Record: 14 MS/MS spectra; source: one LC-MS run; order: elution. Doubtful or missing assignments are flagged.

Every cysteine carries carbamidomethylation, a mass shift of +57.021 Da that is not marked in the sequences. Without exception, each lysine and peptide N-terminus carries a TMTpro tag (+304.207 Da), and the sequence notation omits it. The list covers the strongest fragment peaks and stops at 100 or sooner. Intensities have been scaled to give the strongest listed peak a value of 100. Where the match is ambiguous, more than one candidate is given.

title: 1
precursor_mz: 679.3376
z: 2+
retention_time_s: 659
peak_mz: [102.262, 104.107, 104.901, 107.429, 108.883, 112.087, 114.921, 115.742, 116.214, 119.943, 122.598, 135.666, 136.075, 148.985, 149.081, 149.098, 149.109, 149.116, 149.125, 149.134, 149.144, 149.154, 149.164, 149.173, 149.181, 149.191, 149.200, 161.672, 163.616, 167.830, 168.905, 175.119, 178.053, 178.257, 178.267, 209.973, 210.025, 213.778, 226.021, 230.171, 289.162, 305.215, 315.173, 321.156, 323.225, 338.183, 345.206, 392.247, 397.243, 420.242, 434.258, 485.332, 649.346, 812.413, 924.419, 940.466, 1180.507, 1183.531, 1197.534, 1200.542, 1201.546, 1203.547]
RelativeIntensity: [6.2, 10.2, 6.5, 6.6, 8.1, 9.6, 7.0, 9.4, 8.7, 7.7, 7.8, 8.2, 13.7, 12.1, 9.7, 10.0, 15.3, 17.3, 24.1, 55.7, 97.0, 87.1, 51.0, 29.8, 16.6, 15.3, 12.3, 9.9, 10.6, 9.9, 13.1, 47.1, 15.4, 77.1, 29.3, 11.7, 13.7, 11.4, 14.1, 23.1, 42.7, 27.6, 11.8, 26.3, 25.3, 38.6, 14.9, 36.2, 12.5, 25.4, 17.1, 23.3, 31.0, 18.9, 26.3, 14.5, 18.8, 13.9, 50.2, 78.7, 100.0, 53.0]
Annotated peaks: 175.119 y1, 289.162 y2, 924.419 y7, 434.258 b1, 649.346 b3, 812.413 b4, 940.466 b5, 112.087 imm R-NH3, 136.075 imm Y, 305.215 tag ion
Peptide: ESQYQENR - 80% or another sequence or form - 20%

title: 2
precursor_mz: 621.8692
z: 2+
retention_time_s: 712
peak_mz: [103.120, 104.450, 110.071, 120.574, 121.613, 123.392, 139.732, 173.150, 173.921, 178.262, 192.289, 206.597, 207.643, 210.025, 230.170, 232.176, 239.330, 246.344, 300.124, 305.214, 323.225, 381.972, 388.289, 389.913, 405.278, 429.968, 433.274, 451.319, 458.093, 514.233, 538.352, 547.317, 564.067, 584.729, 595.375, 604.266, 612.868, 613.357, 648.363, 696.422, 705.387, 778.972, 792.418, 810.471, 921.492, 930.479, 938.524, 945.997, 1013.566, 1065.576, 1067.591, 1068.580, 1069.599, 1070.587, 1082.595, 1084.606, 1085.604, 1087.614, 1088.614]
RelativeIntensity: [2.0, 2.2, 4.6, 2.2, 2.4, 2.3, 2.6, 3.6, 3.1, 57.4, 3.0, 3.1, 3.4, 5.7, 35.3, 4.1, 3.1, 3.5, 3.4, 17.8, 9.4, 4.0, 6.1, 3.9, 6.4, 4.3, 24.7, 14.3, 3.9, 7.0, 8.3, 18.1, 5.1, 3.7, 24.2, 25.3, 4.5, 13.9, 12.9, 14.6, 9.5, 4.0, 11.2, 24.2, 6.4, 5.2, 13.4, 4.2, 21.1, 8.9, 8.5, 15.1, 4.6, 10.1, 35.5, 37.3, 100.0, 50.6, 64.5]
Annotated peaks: nothing assigned
Peptide: unknown

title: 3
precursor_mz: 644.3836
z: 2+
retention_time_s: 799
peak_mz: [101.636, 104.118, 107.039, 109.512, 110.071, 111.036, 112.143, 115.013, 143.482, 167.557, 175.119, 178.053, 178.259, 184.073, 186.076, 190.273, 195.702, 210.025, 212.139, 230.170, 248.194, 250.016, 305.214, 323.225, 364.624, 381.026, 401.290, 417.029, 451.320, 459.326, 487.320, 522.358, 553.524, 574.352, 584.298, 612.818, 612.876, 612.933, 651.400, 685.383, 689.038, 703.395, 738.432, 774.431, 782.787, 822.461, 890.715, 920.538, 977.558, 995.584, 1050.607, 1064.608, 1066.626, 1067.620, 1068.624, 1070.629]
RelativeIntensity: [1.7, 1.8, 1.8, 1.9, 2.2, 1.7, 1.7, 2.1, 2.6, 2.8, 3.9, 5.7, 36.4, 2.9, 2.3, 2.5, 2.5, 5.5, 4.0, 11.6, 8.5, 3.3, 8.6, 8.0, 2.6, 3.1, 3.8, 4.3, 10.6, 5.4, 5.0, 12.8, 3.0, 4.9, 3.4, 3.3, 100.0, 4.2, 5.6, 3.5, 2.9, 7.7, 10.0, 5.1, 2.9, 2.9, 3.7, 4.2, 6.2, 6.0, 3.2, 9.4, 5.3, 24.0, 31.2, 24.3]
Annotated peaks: nothing assigned
Peptide: unidentified

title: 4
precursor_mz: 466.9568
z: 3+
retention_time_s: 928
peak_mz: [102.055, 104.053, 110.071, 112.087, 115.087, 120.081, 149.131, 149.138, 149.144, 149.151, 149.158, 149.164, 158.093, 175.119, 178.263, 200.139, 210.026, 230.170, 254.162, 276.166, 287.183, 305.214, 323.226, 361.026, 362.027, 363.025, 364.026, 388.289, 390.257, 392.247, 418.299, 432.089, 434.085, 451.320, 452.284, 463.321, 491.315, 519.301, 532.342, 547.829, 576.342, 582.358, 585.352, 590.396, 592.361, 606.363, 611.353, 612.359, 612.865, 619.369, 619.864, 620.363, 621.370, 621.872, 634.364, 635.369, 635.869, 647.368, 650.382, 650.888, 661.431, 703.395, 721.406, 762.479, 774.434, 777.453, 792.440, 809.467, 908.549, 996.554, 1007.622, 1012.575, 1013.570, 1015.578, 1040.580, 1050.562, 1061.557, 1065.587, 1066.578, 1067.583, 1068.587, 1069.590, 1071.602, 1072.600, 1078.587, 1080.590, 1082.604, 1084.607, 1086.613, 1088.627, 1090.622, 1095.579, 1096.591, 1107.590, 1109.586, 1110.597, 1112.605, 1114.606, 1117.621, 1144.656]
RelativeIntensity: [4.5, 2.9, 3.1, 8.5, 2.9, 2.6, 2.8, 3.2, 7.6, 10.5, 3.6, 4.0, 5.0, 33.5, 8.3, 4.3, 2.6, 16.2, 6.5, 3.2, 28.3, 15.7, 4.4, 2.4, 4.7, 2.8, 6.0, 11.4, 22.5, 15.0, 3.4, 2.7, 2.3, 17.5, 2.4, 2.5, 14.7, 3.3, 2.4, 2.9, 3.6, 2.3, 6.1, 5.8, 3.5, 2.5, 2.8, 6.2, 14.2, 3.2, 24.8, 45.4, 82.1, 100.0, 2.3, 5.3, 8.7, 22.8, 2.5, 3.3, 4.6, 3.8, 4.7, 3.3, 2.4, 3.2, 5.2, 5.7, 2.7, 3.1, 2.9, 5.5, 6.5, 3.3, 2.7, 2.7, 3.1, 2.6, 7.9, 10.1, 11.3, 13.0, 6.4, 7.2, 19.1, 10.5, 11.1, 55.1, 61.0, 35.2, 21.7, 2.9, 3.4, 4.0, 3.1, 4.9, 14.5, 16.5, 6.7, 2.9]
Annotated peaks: 175.119 y1, 390.257 y4^2+, 908.549 y5, 1007.622 y6, 392.247 b1, 491.315 b2, 620.363 b3, 721.406 b4, 792.440 b5, 158.093 y1-NH3, 590.396 y2-NH3, 661.431 y3-NH3, 762.479 y4-NH3, 703.395 b4-H2O, 774.434 b5-H2O, 463.321 a2, 592.361 a3, 102.055 imm E, 112.087 imm R-NH3, 305.214 tag ion
Peptide: SVETAKR - 95%

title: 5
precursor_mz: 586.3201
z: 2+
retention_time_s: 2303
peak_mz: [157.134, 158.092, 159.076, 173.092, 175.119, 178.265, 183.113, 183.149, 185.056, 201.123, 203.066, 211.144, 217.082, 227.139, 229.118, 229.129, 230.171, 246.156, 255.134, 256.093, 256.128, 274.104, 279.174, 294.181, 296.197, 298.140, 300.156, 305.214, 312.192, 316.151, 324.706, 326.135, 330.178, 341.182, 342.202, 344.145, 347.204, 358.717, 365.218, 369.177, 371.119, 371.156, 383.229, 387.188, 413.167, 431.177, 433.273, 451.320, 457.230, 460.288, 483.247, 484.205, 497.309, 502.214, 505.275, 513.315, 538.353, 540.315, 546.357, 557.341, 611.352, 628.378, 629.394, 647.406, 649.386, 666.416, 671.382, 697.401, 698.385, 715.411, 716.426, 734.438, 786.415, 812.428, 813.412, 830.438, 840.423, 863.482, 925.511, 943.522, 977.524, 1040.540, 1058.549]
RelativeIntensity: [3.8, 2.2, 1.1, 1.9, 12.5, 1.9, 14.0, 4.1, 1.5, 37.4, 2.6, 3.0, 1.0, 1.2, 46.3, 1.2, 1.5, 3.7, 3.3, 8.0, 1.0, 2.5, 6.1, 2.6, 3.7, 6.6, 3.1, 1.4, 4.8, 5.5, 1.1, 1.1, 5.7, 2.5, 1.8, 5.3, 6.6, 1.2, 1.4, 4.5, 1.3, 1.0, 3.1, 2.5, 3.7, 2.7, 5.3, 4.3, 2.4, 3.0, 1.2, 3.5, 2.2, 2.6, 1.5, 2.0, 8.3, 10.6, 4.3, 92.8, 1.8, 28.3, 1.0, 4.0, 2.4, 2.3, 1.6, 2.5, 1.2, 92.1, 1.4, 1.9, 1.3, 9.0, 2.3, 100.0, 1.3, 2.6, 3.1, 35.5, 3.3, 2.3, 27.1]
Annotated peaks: nothing assigned
Peptide: unassigned

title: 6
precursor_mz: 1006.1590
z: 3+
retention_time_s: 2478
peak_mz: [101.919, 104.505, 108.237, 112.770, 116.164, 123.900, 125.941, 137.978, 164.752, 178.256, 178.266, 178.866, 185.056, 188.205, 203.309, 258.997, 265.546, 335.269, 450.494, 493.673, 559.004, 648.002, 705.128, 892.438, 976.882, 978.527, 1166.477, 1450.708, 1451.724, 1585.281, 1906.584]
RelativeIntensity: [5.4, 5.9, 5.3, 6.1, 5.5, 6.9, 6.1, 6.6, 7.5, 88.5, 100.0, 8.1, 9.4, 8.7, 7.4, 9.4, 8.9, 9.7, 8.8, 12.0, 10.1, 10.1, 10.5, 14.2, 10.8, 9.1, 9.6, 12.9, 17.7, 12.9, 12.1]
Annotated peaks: nothing assigned
Peptide: no confident match

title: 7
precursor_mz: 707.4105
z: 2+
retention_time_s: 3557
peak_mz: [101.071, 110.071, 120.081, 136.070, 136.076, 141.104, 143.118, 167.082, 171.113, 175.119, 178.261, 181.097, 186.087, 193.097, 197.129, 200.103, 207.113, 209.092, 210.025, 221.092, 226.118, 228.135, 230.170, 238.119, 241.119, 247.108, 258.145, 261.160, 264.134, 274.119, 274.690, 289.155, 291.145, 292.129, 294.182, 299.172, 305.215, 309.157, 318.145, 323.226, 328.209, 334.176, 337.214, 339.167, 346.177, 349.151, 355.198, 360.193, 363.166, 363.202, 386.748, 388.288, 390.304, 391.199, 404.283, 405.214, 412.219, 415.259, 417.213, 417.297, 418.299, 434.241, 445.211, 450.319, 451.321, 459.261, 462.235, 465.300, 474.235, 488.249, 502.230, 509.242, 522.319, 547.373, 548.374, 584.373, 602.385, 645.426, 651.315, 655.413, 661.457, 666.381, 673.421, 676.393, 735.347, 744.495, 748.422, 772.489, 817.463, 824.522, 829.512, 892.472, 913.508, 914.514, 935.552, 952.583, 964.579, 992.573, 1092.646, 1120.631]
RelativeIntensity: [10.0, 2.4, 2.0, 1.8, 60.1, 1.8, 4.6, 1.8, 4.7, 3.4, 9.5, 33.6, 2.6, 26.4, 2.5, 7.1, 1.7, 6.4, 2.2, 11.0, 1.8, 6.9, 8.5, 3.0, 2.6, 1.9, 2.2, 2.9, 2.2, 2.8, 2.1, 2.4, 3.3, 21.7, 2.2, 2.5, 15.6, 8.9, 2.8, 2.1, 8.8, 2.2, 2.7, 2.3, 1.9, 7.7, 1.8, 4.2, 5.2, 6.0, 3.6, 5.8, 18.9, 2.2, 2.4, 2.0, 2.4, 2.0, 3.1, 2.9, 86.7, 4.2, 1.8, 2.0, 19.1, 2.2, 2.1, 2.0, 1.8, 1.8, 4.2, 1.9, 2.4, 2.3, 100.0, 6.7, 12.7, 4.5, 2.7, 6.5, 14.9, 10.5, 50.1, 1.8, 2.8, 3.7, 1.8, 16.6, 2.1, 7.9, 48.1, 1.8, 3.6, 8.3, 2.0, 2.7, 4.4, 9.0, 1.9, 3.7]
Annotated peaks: nothing assigned
Peptide: unknown

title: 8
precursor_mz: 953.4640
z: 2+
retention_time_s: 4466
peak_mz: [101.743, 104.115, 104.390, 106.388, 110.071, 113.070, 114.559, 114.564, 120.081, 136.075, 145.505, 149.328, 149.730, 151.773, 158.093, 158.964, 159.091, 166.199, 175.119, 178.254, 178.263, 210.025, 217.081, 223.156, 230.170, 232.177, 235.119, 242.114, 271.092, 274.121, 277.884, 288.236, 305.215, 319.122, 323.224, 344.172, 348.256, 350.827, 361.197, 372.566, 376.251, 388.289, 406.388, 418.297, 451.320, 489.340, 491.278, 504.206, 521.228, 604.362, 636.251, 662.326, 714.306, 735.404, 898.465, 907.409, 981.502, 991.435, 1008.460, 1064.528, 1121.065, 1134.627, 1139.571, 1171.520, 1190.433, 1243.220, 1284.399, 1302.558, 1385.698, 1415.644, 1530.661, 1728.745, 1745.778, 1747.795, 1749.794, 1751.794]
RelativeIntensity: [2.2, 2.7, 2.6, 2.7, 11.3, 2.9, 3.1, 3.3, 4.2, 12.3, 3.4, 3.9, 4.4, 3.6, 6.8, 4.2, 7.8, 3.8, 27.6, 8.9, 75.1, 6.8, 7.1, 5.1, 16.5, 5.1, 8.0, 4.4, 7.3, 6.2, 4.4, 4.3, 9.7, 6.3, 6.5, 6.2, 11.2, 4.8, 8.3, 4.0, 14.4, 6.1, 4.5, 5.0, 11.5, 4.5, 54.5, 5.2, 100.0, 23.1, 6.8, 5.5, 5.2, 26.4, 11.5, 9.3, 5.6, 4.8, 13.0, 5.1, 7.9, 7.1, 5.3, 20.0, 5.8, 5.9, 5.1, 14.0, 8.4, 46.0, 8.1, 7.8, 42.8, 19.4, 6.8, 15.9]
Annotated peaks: nothing assigned
Peptide: none found

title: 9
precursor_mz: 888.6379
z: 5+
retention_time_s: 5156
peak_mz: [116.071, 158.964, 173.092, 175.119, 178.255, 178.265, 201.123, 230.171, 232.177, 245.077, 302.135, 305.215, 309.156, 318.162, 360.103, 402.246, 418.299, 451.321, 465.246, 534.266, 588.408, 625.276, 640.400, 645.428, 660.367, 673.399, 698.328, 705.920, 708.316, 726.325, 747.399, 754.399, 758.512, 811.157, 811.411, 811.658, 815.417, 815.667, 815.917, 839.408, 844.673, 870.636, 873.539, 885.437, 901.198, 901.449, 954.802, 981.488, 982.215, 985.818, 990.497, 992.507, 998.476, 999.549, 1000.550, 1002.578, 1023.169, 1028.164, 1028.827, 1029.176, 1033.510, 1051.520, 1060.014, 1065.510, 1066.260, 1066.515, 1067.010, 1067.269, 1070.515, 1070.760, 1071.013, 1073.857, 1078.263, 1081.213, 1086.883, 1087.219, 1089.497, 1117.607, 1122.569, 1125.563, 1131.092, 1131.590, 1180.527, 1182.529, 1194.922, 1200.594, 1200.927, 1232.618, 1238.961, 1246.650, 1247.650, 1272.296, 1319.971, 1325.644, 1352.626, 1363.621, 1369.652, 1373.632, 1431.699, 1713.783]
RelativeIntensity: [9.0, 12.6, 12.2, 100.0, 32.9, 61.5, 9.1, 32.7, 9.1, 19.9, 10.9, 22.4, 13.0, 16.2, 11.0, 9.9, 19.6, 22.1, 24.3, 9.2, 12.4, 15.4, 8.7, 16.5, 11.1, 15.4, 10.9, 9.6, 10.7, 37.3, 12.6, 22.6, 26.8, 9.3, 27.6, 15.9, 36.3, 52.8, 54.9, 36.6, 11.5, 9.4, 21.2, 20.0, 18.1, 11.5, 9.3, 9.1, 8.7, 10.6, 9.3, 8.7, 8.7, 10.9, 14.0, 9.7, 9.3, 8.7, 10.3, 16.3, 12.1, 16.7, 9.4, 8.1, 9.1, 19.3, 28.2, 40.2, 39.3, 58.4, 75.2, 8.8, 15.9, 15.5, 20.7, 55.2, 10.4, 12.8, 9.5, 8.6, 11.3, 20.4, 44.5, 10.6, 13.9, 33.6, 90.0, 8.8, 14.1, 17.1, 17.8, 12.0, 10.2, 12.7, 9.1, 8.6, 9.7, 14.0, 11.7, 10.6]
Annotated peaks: nothing assigned
Peptide: unknown

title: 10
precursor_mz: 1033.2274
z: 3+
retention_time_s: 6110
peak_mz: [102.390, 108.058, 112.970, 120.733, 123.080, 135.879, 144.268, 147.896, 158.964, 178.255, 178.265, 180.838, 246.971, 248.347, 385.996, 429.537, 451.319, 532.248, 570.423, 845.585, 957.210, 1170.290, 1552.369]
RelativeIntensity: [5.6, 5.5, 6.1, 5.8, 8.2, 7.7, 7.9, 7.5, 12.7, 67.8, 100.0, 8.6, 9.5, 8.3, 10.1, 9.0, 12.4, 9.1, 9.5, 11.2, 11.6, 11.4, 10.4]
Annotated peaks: nothing assigned
Peptide: no reliable match

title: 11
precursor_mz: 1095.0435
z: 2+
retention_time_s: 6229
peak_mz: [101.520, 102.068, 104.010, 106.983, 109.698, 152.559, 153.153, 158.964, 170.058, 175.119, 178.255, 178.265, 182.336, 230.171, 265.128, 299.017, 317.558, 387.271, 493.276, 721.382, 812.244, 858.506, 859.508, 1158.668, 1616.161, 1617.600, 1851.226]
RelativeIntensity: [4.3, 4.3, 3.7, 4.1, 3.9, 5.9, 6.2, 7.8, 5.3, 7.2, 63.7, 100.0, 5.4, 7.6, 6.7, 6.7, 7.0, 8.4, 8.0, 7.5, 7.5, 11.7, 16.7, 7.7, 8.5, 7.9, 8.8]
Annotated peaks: 175.119 y1, 387.271 y3, 858.506 y8, 493.276 b2, 721.382 b4
Peptide: GMLDMCGFDTAALDVIR - 85% or another sequence or form - 15%

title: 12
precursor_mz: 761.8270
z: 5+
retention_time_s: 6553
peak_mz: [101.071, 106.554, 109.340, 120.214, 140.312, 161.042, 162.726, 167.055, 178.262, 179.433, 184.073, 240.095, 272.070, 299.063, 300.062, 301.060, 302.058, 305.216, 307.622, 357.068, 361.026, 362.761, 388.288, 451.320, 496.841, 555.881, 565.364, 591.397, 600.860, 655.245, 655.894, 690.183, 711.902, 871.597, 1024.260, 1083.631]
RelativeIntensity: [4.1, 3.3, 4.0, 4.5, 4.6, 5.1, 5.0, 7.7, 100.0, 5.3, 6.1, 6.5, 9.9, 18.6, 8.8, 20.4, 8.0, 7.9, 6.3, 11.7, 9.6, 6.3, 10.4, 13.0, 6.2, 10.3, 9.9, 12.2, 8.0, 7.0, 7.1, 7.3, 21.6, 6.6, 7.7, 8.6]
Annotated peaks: nothing assigned
Peptide: no peptide assigned

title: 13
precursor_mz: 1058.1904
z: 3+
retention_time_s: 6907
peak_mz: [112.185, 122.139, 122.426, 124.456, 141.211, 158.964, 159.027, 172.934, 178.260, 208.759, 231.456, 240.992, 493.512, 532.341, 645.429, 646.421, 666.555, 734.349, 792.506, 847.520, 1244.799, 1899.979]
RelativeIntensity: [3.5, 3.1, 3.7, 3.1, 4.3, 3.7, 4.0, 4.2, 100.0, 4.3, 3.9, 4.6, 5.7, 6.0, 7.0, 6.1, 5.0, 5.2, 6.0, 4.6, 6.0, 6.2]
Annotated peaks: nothing assigned
Peptide: unknown

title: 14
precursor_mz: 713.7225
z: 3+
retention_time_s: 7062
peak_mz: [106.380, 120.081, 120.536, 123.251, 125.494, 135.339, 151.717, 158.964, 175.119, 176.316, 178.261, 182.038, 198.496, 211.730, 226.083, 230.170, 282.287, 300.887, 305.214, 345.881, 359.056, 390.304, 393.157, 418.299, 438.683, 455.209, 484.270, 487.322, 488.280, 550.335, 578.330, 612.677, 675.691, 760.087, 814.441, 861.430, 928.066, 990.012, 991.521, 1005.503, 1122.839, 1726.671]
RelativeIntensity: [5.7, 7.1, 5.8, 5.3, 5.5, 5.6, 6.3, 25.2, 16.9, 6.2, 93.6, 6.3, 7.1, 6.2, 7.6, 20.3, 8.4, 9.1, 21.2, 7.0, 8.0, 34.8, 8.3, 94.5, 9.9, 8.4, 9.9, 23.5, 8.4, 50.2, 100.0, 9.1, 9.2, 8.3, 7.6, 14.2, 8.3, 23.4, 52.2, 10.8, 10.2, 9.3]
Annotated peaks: nothing assigned
Peptide: none found

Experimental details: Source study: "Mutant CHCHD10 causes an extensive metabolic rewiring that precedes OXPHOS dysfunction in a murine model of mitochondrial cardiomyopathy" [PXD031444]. The specimen is from Mus musculus. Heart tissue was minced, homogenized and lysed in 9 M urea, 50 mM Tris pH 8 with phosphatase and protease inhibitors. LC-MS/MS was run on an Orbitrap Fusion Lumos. Protease used: trypsin. MS instrument: Orbitrap Fusion Lumos | fragmentation: HCD.